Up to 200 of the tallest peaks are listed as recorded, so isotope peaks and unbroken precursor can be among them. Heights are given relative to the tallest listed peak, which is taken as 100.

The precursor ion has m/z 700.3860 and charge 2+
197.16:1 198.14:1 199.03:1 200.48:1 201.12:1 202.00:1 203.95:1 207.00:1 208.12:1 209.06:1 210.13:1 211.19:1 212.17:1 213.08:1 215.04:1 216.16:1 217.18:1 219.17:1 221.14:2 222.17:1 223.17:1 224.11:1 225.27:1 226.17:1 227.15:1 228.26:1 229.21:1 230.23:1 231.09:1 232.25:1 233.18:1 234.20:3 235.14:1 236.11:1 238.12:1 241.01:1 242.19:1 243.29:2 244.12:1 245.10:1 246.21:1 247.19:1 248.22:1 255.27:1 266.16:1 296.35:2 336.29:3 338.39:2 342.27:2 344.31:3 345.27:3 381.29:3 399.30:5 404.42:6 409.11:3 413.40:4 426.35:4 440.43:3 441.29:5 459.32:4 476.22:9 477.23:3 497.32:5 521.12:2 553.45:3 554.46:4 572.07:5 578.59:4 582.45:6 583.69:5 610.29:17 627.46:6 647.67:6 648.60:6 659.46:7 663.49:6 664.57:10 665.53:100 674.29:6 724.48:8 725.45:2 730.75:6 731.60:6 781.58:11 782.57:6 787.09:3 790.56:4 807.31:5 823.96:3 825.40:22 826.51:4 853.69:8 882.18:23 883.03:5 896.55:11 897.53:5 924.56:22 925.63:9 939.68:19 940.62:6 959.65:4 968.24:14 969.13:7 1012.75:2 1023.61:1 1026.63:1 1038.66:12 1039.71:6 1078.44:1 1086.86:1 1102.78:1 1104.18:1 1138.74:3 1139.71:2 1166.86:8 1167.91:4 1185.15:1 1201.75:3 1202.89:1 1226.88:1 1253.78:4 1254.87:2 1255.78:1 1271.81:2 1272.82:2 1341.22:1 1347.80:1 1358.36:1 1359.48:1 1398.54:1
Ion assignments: y2 = 234.20, y3-H2O = 344.31, y3-NH3 = 345.27, b3-NH3 = 409.11, b3 = 426.35, y4-NH3 = 459.32, y4 = 476.22, y4+i = 477.23, b4 = 497.32, a5 = 582.45, b5 = 610.29, y6-NH3 = 659.46, b6 = 724.48, b6+i = 725.45, y7 = 790.56, b7 = 825.40, b7+i = 826.51, a8 = 896.55, b8 = 924.56, b8+i = 925.63, b9 = 1038.66, b9+i = 1039.71, a10 = 1138.74, b10 = 1166.86, b10+i = 1167.91, y11 = 1201.75, y11+i = 1202.89, b11 = 1253.78, b11+i = 1254.87
Assignment: [+42.0106]-RVQALNTVNQSK (80%)
Precursor neutral mass: 1398.757 Da

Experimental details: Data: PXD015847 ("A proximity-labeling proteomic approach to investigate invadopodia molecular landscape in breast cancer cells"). Material from Homo sapiens was analysed. The sample: strain: MDA-MB-231; material: cells; extract: avidin pulldown of biotinylated proteins. Digest: trypsin. Instrument: LTQ Orbitrap Velos. Expect fragment mass errors of up to 0.5 m/z.